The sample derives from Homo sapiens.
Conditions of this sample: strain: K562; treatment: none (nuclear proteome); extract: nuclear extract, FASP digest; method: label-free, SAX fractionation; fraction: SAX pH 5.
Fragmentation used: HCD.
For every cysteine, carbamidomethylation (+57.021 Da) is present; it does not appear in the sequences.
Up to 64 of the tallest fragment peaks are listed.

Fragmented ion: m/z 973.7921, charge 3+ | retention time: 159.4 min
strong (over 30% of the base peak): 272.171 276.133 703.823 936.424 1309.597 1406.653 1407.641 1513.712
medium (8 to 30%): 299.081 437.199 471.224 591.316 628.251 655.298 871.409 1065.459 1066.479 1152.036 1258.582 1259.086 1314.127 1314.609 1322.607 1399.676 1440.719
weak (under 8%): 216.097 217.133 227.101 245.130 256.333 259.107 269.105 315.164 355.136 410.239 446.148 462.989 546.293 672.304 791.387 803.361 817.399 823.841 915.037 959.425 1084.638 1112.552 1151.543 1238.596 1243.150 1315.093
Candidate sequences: {"FQQSQASLLHMQNPPFEPTSVDMMR": "90%"}
Calculated monoisotopic mass: 2918.3514 Da; Matched intensity: 61%; Cleavages seen: 8 of 24; Protein: AT-rich interactive domain-containing protein 1A (ARID1A, O14497); Protein positions: 2208-2232; Species: Homo sapiens; Observed mass: 2918.354 Da
Interpreted peaks:
216.10 → internal-QS
217.13 → internal-PF-CO
227.10 → internal-EP
245.13 → internal-PF
259.11 → b2-NH3
269.11 → internal-HM
276.13 → b2
437.20 → y3
471.22 → internal-PPFE
655.30 → y11 2+
672.30 → b6-H2O
703.82 → y12 2+
936.42 → y8
1065.46 → y9
1258.58 → y22 2+
1259.09 → y22 2+ 13C
1309.60 → y11
1322.61 → y23 2+
1399.68 → b12
1406.65 → y12
1513.71 → b13